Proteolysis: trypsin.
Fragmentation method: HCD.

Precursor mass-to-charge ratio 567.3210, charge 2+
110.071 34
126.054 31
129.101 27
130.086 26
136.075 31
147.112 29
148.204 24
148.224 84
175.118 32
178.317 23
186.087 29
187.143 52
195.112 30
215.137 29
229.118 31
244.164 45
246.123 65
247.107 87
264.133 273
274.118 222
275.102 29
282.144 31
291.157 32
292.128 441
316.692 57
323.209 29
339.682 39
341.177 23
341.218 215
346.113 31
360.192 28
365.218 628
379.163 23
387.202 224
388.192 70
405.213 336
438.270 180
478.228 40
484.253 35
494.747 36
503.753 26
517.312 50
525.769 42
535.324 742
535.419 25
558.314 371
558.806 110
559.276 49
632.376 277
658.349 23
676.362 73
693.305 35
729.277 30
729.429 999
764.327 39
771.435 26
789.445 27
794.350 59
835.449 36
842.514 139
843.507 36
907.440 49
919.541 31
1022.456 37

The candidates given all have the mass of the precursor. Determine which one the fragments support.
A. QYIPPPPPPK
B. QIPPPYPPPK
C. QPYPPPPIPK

Option A: QYIPPPPPPK.

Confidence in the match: 0.99
Fragment assignments: 729.429 y7, 535.324 y5, 365.218 y7^2+, 292.128 b2, 558.314 p-H2O^2+, 405.213 b3, 632.376 y6, 264.133 a2, 387.202 b3-H2O, 274.118 b2-H2O, 341.218 y3, 438.270 y4, 842.514 y8, 558.806 p-NH3^2+, 316.692 y6^2+, 244.164 y2, 484.253 b4-H2O, 136.075 imm. Y, 195.112 int PP, 147.112 y1, 323.209 y3-H2O, 275.102 b2-NH3, 129.101 y1-H2O, 130.086 y1-NH3